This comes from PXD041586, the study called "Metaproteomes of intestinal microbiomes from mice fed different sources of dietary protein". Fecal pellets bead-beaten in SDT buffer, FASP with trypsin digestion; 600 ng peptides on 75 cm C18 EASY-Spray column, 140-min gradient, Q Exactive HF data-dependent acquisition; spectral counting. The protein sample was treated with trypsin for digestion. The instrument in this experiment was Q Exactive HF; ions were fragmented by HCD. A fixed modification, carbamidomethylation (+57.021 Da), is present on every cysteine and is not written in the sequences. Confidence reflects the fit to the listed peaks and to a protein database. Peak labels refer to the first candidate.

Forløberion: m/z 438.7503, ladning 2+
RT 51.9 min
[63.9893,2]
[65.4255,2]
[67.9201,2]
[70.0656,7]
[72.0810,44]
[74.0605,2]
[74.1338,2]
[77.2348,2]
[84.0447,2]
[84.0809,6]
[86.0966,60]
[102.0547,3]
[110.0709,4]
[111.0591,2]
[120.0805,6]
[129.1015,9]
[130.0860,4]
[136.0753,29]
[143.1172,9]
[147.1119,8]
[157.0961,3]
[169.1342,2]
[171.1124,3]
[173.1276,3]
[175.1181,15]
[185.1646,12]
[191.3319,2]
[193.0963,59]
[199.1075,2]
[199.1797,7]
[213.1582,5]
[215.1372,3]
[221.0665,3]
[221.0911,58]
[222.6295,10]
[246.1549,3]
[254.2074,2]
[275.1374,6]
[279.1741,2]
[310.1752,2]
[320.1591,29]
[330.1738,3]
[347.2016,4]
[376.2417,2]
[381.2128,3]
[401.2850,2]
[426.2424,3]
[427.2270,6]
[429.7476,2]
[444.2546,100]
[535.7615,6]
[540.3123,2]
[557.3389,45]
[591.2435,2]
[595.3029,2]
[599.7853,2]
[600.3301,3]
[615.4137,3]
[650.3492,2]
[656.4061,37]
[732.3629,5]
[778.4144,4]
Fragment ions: y1 (175.12), y2 (246.15), y3 (347.20), y4 (444.25), y4++ (222.63), y5 (557.34), y5++ (279.17), y6 (656.41), b2 (221.09), b3 (320.16), y3-NH3 (330.17), y4-H2O (426.24), y4-NH3 (427.23), y5-NH3 (540.31), a2 (193.10), precursor-H2O++ (429.75), int. PT-CO (171.11), int. VL-CO (185.16), int. PT (199.11), int. VL (213.16), Imm-P (70.07), Imm-V (72.08), Imm-T (74.06), Imm-L/I (86.10), Imm-Y (136.08)
Plausible peptides:
  GYVLPTAR 0.99
Modified residues: none
Precursor error: -0.5 ppm
Backbone bonds with an ion: 6 of 7
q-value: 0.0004
Protein match: Galectin-4 (Lgals4, Q8K419)
Position in protein: 216-223
Observed mass: 875.486 Da
Stretches of unproven order: G1-Y2